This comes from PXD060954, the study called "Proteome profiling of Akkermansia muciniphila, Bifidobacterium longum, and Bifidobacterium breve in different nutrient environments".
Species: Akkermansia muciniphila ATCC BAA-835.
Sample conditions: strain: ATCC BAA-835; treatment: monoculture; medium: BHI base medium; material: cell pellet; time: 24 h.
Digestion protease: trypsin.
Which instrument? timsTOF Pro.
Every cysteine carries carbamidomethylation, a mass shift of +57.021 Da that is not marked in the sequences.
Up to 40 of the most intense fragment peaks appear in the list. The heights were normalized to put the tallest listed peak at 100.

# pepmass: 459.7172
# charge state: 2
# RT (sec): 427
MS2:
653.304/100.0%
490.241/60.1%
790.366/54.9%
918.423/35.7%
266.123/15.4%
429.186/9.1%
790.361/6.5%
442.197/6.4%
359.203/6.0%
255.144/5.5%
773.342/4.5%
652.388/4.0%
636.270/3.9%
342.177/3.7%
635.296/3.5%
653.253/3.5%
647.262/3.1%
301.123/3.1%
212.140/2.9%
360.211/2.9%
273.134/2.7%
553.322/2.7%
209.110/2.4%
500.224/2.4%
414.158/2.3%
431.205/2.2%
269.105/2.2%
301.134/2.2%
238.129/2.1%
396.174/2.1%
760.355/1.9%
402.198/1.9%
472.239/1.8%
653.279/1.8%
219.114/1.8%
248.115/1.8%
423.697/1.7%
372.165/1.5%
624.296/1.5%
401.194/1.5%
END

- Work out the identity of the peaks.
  {"653.304": "y5", "490.241": "y4", "790.366": "y6", "918.423": "parent", "266.123": "b3", "429.186": "b4", "359.203": "y3", "255.144": "y2-NH3", "773.342": "y6-NH3", "636.270": "y5-NH3", "342.177": "y3-NH3", "635.296": "y5-H2O", "647.262": "b6", "431.205": "y7++", "238.129": "a3", "472.239": "y4-H2O", "248.115": "b3-H2O", "372.165": "internal AHY", "401.194": "a4"}

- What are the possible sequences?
  * GAHYMSPR (prob. 99%)

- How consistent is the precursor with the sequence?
  The calculated m/z is 459.7162, so the error is +2.3 ppm.

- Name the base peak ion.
  m/z 653.304 corresponds to y5, i.e. the last 5 residues (YMSPR), charge 1+.

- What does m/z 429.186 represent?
  m/z 429.186: b4, the first 4 residues (GAHY), charge 1+.